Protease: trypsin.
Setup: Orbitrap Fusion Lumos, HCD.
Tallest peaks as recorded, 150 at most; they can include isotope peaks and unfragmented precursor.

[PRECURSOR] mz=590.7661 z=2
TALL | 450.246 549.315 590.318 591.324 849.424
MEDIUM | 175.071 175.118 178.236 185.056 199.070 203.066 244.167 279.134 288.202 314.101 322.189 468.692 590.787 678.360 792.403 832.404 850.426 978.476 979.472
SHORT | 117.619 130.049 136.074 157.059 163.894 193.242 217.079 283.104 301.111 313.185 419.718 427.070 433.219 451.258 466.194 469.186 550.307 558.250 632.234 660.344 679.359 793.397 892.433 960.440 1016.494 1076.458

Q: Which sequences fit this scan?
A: DSEGNEVQFR
Certainty: confident

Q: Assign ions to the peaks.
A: 175.07 a2, 175.12 y1, 185.06 b2-H2O, 203.07 b2, 314.10 b3-H2O, 322.19 y2, 433.22 y3-NH3, 450.25 y3, 549.32 y4, 660.34 y5-H2O, 678.36 y5, 679.36 y5+i, 792.40 y6, 832.40 y7-NH3, 849.42 y7, 850.43 y7+i, 978.48 y8, 979.47 y8+i